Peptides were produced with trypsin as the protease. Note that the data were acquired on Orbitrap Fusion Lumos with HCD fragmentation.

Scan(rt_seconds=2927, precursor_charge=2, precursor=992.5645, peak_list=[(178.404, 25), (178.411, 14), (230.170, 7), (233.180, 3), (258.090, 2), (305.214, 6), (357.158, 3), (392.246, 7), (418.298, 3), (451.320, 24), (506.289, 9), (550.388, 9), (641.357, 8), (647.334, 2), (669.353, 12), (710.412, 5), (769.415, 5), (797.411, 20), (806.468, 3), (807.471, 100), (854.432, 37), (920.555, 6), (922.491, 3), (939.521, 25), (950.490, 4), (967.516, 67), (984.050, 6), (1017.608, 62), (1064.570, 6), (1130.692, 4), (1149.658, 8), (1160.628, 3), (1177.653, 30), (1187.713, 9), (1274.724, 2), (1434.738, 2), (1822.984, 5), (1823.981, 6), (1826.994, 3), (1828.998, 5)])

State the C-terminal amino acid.
That is lysine (K).

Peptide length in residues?
Peptide length = 12 residues.

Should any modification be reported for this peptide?
Yes; a TMTpro tag on the N-terminus, carbamidomethylation on C10 and a TMTpro tag on K12.

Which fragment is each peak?
258.090: int(PC(+57.02))
305.214: cleaved tag
357.158: int(PC(+57.02)V)
392.246: b1
451.320: y1
506.289: b2
550.388: y2
641.357: a3
669.353: b3
710.412: y3
769.415: a4
797.411: b4
807.471: y4
854.432: b5
920.555: y5
939.521: a6
950.490: b6-NH3
967.516: b6
984.050: prec-NH3^2
1017.608: y6
1064.570: b7
1130.692: y7
1149.658: a8
1160.628: b8-NH3
1177.653: b8
1187.713: y8
1434.738: b10

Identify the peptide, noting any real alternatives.
(+304.21)-SNYQGLPLPC(+57.02)VK(+304.21) [0.99]

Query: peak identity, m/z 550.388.
Peak at m/z 550.388, assigned y2: the last 2 residues (VK), charge 1+.

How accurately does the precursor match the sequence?
theoretical_mz=992.5627; error=+1.8 ppm.